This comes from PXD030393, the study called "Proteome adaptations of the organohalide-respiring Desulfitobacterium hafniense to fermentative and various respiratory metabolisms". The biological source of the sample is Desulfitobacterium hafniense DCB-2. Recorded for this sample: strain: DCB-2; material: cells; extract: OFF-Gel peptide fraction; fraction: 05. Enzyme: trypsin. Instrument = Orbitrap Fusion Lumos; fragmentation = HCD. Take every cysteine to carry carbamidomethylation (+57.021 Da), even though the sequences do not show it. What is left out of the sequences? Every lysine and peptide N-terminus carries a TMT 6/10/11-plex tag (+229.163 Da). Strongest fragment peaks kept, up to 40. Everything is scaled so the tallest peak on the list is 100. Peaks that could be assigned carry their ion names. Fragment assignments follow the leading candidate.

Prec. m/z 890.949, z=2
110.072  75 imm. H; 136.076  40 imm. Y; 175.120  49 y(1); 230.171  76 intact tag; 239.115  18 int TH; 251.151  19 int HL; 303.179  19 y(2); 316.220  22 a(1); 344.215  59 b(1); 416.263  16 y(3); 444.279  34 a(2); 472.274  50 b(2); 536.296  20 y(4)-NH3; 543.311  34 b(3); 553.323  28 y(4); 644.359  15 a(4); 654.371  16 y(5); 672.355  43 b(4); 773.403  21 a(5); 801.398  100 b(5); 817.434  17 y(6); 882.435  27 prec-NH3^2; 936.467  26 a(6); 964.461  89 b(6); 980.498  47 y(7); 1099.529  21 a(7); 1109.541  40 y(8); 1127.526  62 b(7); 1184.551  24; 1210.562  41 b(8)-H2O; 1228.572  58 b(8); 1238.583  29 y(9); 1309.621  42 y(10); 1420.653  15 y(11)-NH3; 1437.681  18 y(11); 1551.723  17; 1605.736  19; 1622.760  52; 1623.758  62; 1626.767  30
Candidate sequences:
#1 NQAEEYYTHLQR (secure)
Calculated monoisotopic mass: 1779.8743 Da; Share of listed intensity explained: 86%; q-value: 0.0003; Protein match: Protein GrpE (grpE, B8FUN5); Location: 73-84; Residues whose order the peaks leave open: none